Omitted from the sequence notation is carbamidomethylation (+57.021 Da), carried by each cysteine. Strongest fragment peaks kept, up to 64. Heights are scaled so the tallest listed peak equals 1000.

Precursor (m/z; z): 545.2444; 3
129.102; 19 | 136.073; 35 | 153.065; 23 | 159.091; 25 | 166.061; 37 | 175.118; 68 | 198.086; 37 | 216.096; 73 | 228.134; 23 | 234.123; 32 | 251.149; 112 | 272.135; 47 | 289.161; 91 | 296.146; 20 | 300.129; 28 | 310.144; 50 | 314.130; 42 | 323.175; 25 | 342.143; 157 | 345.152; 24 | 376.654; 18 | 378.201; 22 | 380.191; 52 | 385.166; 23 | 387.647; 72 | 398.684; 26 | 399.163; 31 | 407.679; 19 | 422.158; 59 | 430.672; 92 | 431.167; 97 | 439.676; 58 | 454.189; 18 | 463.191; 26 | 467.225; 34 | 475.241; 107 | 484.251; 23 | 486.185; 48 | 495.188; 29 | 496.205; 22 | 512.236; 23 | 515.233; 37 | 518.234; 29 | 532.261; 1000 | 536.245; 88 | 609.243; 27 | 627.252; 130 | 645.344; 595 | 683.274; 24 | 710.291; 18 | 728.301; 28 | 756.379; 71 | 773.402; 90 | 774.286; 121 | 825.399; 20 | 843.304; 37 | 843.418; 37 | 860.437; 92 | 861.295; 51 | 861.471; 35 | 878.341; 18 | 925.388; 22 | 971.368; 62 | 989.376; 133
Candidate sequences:
1. IHESCM(ox)SQIGWNR | secure, 99%
Chemical formula: C67H104N22O22S2
Precursor error: -1.4 ppm
Share of listed intensity explained: 74%
Cleavages seen: 11 of 12
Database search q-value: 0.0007
Organism: Homo sapiens
Specificity: one end was not made by the enzyme
Order taken from the database: I1-H2
Annotation:
y4	532.261
y5	645.344
b8	989.376
b5	627.252
b6	774.286
b2	251.149
y3	475.241
b7++	431.167
y7	860.437
y2	289.161
y6	773.402
internal-SQ	216.096
b6++	387.647
y6-NH3	756.379
y1	175.118
b8-H2O	971.368
b7-H2O++	422.158
b3	380.191
b8-H2O++	486.185
y2-NH3	272.135
b5++	314.130
internal-SQ-H2O	198.086
y4-NH3	515.233
b7-H2O	843.304
b4	467.225
b8++	495.188
b5-H2O	609.243
y5++	323.175
imm. W	159.091
b6-CH4SO	710.291

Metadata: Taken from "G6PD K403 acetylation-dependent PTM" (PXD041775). Source species: Homo sapiens. The study asks which posttranslational modifications of G6PD depend on acetylation of lysine 403. Site-specifically acetylated, Flag-tagged G6PD (acetyl-K403, or a control variant) was expressed in HEK293T cells by genetic code expansion, co-expressed with active Fyn kinase or catalytically inactive Fyn. It was then immunoprecipitated and analysed by LC-MS/MS for modification sites. Anti-Flag immunoprecipitation of G6PD, SDS-PAGE band excision, DTT/iodoacetamide, in-gel trypsin digestion, C18 desalting; nano reversed-phase LC (Reprosil, 60 min gradient), Q Exactive Plus positive mode, top-10 HCD. Sample conditions: strain: HEK293T; material: immunoprecipitated Flag-tagged G6PD (gel band); extract: anti-Flag immunoprecipitation, in-gel tryptic digest. Protein cleavage by trypsin. Peptides were fragmented with HCD.